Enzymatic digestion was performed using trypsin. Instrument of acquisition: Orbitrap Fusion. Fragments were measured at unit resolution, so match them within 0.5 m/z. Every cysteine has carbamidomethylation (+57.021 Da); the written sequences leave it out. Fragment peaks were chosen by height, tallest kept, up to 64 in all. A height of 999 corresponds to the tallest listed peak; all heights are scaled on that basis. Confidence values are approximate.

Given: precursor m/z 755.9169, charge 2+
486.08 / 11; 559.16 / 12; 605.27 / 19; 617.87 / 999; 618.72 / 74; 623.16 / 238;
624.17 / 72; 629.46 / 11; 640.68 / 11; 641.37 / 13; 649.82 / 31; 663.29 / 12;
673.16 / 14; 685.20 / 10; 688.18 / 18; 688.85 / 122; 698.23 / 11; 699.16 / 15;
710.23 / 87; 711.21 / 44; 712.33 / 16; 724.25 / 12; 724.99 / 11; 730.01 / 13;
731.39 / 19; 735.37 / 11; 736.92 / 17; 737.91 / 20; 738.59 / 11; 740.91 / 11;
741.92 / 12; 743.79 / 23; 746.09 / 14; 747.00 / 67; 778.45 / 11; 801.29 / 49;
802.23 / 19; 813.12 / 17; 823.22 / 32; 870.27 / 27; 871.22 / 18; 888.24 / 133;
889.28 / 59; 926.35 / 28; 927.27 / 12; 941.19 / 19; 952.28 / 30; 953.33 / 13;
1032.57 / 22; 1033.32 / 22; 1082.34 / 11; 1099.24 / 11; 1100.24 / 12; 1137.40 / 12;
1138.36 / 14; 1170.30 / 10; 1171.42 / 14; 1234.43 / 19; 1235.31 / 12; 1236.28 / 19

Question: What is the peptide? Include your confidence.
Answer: LVQAFELSPPPGQK [very high]

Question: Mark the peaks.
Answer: {"623.16": "y6", "710.23": "y7", "823.22": "y8", "952.28": "y9", "649.82": "y12++", "801.29": "b7", "888.24": "b8", "870.27": "b8-H2O", "624.17": "y6 M+1", "711.21": "y7 M+1", "802.23": "b7 M+1", "871.22": "b8-H2O M+1", "889.28": "b8 M+1", "953.33": "y9 M+1"}

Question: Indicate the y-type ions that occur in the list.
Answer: y6, y7, y8, y9 and y12.

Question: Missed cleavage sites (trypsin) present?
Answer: It has none.

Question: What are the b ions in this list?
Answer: b7 and b8.

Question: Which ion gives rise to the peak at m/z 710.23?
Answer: At m/z 710.23 the ion is y7, which denotes the last 7 residues (SPPPGQK), charge 1+.